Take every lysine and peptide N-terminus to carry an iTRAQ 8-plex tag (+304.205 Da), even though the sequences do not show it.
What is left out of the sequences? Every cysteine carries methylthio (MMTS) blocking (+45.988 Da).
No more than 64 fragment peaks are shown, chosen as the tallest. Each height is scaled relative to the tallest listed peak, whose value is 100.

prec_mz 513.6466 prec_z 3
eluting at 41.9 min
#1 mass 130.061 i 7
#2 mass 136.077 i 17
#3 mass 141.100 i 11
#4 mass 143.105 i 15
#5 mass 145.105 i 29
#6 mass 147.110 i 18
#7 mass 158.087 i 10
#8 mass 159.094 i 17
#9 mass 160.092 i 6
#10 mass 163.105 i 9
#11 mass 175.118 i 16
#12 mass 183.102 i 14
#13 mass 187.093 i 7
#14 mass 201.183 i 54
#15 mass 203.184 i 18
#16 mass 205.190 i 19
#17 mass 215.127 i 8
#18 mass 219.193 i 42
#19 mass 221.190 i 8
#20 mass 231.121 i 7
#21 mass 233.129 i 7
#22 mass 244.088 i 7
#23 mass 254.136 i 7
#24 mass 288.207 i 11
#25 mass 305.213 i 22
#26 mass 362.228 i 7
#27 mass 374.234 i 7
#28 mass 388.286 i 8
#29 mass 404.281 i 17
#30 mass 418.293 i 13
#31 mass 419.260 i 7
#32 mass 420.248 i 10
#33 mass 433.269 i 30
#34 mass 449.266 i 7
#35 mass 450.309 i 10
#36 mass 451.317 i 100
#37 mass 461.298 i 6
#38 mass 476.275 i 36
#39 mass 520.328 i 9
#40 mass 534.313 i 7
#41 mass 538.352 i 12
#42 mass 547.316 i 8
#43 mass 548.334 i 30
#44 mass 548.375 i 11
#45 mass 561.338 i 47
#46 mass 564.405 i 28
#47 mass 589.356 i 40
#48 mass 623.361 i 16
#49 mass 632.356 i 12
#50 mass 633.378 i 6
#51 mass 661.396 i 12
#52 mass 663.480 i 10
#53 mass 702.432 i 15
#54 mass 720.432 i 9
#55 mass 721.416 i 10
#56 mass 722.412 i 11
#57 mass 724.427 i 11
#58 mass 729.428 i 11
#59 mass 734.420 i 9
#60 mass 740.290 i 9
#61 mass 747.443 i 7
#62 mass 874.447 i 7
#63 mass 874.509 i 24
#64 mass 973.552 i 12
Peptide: GNLLLTGDK
ID confidence: 90%
Modifications: only the fixed ones; Elemental formula: C54[13C]14H119N17[15N]2O20; Theoretical neutral mass: 1537.9289 Da; Mass error: -7.1 ppm; Matched intensity: 28%; Bond coverage: 7 of 8; From protein: E3 ubiquitin-protein ligase UBR4 (UBR4, Q5T4S7); Species: Homo sapiens; Observed mass: 1537.918 Da; Order taken from the database: G7-D8
Matched peaks: 305.213 = cleaved tag, 362.228 = b1, 419.260 = y5²⁺, 451.317 = y1, 476.275 = b2, 548.334 = y2-H2O, 589.356 = b3, 623.361 = y3, 702.432 = b4, 724.427 = y4

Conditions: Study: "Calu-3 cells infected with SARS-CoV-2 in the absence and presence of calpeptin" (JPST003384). Sample organism: Homo sapiens. Sample details: strain: Calu-3; material: cells. Digestion enzyme: trypsin. Instrument: TripleTOF 5600.